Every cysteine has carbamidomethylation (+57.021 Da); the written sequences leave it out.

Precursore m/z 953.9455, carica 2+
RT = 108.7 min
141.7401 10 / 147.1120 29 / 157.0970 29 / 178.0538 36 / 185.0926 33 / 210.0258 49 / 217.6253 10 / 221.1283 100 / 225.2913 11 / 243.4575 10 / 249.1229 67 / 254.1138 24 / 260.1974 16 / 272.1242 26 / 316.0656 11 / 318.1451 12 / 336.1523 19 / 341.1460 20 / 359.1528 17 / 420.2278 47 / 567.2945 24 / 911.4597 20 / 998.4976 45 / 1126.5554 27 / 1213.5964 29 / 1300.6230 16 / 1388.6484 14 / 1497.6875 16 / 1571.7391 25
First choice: TFSPSSSSQSGSSLFCIK
Match probability: 0.99
Mods: only the fixed ones
Formula: C81H127N21O30S
Precursor mass error: -0.7 ppm
Cleavages seen: 11 of 17
Precursor neutral mass: 1905.876 Da
Stretches of unproven order: T1-F2, P4-S6, G11-L14
Fragment matches: 147.1120 [y1], 157.0970 [internal SP-28], 185.0926 [internal SP], 221.1283 [a2], 249.1229 [b2], 254.1138 [internal SPS-18], 260.1974 [y2], 272.1242 [internal SPS], 318.1451 [b3-18], 336.1523 [b3], 420.2278 [y3], 567.2945 [y4], 911.4597 [y8], 998.4976 [y9], 1126.5554 [y10], 1213.5964 [y11], 1300.6230 [y12], 1571.7391 [y15]

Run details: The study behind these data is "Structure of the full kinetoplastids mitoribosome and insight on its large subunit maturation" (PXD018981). The study covers Leishmania tarentolae and Trypanosoma cruzi cruzi. Digestion was done with trypsin. The spectra come from Q Exactive, and fragmentation was by HCD.